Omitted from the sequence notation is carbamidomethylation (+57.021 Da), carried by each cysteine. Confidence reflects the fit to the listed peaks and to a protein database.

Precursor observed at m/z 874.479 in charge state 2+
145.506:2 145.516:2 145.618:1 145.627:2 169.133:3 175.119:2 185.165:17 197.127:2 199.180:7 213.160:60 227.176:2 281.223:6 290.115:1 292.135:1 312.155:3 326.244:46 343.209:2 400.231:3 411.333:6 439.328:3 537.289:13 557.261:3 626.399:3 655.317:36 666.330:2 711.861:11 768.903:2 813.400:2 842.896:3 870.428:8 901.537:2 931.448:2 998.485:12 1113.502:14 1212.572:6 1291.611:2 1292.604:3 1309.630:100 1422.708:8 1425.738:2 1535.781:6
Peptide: LVILPVDQGFEHGPAR, very high
Mods: none; Chemical formula: C80H126N22O22; Share of listed intensity explained: 93%; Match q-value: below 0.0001; Species: Bdellovibrio bacteriovorus; Order not shown by the fragments: L1-V2, P14-A15
Fragment matches:
169.133 → int PV-CO
175.119 → y1
185.165 → a2
197.127 → int PV
199.180 → int IL-CO
213.160 → b2
227.176 → int IL
312.155 → int PVD
326.244 → b3
343.209 → y3
400.231 → y4
411.333 → a4
439.328 → b4
537.289 → y5
557.261 → y10 2+
655.317 → y12 2+
666.330 → y6
711.861 → y13 2+
813.400 → y7
870.428 → y8
998.485 → y9
1113.502 → y10
1212.572 → y11
1291.611 → y12-H2O
1292.604 → y12-NH3
1309.630 → y12
1422.708 → y13
1535.781 → y14

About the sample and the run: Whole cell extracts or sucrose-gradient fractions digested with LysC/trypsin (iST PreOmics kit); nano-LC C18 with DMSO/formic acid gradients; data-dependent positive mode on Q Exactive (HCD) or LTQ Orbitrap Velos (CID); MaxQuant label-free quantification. Proteins were digested with trypsin. Fragmentation was carried out by HCD.